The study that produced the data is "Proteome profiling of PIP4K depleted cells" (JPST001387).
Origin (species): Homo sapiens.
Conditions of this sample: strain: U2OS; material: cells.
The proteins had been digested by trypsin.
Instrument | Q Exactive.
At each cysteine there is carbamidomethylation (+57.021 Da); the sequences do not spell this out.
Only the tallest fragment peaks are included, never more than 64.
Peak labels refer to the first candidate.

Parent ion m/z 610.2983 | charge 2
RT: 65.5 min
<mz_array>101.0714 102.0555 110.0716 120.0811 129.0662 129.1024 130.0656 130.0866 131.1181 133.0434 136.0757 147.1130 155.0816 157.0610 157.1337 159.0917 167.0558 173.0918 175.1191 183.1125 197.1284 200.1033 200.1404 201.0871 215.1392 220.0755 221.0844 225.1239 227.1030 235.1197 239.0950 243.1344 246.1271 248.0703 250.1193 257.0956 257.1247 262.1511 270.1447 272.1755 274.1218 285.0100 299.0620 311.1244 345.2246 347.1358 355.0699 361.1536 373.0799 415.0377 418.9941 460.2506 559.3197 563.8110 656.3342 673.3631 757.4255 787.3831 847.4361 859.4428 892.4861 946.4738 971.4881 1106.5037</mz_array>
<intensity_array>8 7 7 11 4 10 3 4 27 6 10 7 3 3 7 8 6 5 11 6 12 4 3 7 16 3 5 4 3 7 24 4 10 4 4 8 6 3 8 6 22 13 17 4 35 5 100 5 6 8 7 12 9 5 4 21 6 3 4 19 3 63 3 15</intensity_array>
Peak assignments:
175.1191: y1 +R
345.2246: y3 +GL
460.2506: y4 +D
559.3197: y5 +V
673.3631: y6 +N
859.4428: y7 +W
946.4738: y8 +S
1106.5037: y9 +C
274.1218: b2 +IC
361.1536: b3 +S
656.3342: y6-17
246.1271: a2
133.0434: immonium C(cam)
159.0917: immonium W
Ranked matches:
- ICSWNVDGLR, probability 99%
Mods: only the fixed ones | Calculated mass: 1218.5815 Da | Matched intensity: 35% | From protein: DNA repair nuclease/redox regulator APEX1 (APEX1, P27695) | Taxon: Homo sapiens